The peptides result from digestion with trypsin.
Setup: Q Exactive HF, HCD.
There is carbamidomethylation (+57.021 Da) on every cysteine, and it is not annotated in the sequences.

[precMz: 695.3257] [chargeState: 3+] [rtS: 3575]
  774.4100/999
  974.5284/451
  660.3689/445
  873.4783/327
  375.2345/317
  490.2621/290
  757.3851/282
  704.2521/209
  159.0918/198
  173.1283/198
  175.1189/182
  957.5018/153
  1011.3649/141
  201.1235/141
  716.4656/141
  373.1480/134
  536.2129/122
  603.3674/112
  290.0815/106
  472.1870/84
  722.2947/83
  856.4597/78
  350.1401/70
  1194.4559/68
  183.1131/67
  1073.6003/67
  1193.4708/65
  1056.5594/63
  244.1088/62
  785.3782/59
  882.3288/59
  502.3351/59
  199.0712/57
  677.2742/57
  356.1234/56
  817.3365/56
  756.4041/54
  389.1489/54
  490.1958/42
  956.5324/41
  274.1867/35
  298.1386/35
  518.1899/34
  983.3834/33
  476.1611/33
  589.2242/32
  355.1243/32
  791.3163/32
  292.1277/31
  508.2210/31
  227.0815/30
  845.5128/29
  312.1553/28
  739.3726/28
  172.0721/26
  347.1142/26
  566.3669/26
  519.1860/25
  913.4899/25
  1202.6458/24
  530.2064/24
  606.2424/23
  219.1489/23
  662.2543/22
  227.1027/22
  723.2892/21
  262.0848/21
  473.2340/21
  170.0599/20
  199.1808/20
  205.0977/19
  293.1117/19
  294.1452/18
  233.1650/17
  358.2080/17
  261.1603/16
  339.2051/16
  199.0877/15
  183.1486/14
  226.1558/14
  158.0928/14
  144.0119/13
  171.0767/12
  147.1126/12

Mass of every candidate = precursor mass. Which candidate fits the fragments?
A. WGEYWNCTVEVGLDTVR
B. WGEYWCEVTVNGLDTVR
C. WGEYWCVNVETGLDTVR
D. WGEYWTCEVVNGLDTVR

B

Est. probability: 0.99
Explained peaks: 158.0928 = y1-NH3, 159.0918 = imm W, 172.0721 = NG internal, 173.1283 = VT-CO internal, 175.1189 = y1, 183.1131 = VT-H2O internal, 201.1235 = VT internal, 244.1088 = b2, 262.0848 = CE-CO internal, 274.1867 = y2, 290.0815 = CE internal, 293.1117 = EY internal, 358.2080 = y3-NH3, 373.1480 = b3, 375.2345 = y3, 389.1489 = CEV internal, 473.2340 = y4-NH3, 476.1611 = WCE internal, 490.1958 = CEVT internal, 490.2621 = y4, 508.2210 = a4, 536.2129 = b4, 660.3689 = y6, 722.2947 = b5, 756.4041 = y7-H2O, 757.3851 = y7-NH3, 774.4100 = y7, 856.4597 = y8-NH3, 873.4783 = y8, 882.3288 = b6, 957.5018 = y9-NH3, 974.5284 = y9, 1011.3649 = b7, 1056.5594 = y10-NH3, 1073.6003 = y10, 1193.4708 = b9-H2O, 1202.6458 = y11